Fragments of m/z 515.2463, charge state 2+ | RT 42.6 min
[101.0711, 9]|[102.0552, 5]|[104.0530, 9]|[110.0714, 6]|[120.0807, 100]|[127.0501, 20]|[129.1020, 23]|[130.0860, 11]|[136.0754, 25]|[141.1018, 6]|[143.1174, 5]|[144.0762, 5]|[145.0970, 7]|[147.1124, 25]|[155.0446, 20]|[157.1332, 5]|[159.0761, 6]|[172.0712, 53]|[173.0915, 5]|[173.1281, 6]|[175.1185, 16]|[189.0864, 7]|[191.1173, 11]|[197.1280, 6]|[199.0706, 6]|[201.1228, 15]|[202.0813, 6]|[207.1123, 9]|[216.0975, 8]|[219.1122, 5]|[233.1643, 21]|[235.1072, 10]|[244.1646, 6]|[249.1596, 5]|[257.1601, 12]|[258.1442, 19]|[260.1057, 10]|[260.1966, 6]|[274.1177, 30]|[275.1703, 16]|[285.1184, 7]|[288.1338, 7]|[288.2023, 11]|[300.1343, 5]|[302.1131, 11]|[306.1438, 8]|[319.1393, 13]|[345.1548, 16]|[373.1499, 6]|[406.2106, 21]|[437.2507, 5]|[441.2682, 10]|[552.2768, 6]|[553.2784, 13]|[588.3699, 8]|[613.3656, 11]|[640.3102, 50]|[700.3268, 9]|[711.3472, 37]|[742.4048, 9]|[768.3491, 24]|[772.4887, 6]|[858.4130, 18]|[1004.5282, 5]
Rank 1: GNFASFMQK
Confidence: very high, 99%
Could also be: none found
PTMs: none
Monoisotopic mass: 1028.4750 Da
Error: +3.0 ppm
Cleavages seen: 7 of 8
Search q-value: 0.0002
Measured neutral mass: 1028.478 Da
Stretches of unproven order: G1-N2
What each peak is: 101.07 imm. Q; 104.05 imm. M; 120.08 imm. F; 129.10 y1-18; 130.09 y1-17; 144.08 a2; 147.11 y1; 155.04 b2-17; 159.08 internal-AS; 172.07 b2; 191.12 internal-FA-28; 207.11 internal-SF-28; 219.11 internal-FA; 235.11 internal-SF; 257.16 y2-18; 258.14 y2-17; 260.11 internal-MQ; 275.17 y2; 288.13 internal-FAS-18; 302.11 b3-17; 306.14 internal-FAS; 319.14 b3; 373.15 b4-17; 406.21 y3; 553.28 y4; 640.31 y5; 711.35 y6; 858.41 y7

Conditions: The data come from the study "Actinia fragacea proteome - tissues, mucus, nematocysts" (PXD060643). Source species: Actinia fragacea. Experimental condition: material: nematocysts; extract: SDT buffer protein extract, trypsin digest. The protease here was trypsin. Mass spectrometer used: Q Exactive HF.